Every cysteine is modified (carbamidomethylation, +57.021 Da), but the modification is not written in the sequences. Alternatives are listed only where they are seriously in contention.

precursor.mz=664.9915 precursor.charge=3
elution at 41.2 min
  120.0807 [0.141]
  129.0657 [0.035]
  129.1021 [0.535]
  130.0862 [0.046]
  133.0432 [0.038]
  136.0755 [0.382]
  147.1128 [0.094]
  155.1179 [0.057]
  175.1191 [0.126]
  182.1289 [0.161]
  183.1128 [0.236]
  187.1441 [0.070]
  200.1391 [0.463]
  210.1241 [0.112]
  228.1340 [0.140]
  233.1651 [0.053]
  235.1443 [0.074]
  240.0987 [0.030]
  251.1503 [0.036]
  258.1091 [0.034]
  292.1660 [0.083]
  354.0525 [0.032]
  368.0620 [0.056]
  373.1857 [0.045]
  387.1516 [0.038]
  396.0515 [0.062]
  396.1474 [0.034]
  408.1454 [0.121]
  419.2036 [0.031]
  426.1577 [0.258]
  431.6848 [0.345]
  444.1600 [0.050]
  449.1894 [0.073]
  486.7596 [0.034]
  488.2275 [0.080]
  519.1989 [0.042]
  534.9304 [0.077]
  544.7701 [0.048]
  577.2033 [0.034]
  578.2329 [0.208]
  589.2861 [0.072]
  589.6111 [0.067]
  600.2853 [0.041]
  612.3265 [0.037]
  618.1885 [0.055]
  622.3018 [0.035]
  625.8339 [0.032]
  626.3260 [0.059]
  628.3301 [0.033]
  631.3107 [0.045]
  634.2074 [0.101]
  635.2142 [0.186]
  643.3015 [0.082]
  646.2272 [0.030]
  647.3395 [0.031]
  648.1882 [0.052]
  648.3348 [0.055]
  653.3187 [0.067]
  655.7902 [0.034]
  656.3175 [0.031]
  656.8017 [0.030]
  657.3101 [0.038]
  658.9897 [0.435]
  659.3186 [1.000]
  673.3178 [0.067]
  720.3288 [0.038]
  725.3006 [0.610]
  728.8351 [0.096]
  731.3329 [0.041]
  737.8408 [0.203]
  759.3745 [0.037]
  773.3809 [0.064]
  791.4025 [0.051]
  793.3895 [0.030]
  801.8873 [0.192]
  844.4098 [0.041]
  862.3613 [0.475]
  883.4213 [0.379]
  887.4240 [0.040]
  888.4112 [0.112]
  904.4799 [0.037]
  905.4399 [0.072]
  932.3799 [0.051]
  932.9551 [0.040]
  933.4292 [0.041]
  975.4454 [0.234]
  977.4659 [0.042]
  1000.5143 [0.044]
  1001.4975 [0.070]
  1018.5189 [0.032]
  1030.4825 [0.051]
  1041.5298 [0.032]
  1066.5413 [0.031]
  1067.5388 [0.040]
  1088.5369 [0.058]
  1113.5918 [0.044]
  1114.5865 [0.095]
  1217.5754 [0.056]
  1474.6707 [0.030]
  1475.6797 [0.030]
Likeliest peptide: QVYKEQEILHFECNR
Reliability: almost certain
Not ruled out: n/a
PTMs: only the fixed ones | Backbone bonds with an ion: 13 of 14 | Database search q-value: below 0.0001 | Precursor neutral mass: 1991.953 Da
Labelled peaks: 175.1191 -> y1; 449.1894 -> y3; 578.2329 -> y4; 725.3006 -> y5; 862.3613 -> y6; 431.6848 -> y6++; 975.4454 -> y7; 488.2275 -> y7++; 1088.5369 -> y8; 544.7701 -> y8++; 1217.5754 -> y9; 673.3178 -> y10++; 1474.6707 -> y11; 737.8408 -> y11++; 801.8873 -> y12++; 534.9304 -> y12+++; 883.4213 -> y13++; 589.2861 -> y13+++; 932.9551 -> y14++; 622.3018 -> y14+++; 228.1340 -> b2; 648.3348 -> b5; 905.4399 -> b7; 1018.5189 -> b8; 600.2853 -> y9-H2O++; 728.8351 -> y11-H2O++; 210.1241 -> b2-H2O; 373.1857 -> b3-H2O; 631.3107 -> b5-NH3; 759.3745 -> b6-NH3; 887.4240 -> b7-H2O; 888.4112 -> b7-NH3; 1000.5143 -> b8-H2O; 1001.4975 -> b8-NH3; 1113.5918 -> b9-H2O; 1114.5865 -> b9-NH3; 625.8339 -> b10-H2O++; 626.3260 -> b10-NH3++; 200.1391 -> a2; 658.9897 -> precursor-H2O+++; 659.3186 -> precursor-NH3+++; 240.0987 -> internal EQ-H2O; 251.1503 -> internal LH; 258.1091 -> internal EQ; 292.1660 -> internal YK; 387.1516 -> internal EQE; 120.0807 -> imm. F; 133.0432 -> imm. C(cam); 136.0755 -> imm. Y; 1475.6797 -> y11 M+1

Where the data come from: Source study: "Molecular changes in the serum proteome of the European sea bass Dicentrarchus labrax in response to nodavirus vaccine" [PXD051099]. The material is from Dicentrarchus labrax. Digestion protease: trypsin. The instrument in this experiment was Orbitrap Exploris 480.